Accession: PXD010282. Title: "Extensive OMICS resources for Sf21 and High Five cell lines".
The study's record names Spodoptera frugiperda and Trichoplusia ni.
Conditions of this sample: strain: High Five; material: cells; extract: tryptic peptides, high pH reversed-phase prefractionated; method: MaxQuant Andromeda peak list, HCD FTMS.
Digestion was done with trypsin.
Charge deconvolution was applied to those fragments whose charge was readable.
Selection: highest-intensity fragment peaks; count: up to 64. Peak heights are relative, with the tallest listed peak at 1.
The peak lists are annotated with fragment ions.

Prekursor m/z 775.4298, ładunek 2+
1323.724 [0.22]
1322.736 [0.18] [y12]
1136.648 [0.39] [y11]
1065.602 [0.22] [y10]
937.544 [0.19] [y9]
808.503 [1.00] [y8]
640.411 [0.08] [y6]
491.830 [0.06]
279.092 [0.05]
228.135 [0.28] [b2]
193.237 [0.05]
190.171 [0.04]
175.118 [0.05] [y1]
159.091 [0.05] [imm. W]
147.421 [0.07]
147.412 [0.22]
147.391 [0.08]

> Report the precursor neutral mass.
A neutral mass of 1548.845 Da follows from (m/z − 1.00728) × 2.

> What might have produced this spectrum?
VQWAQEPAPIAIAR - confident, 99%

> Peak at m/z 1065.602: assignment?
Peak m/z 1065.602 -> y10: the last 10 residues (QEPAPIAIAR), charge 1+.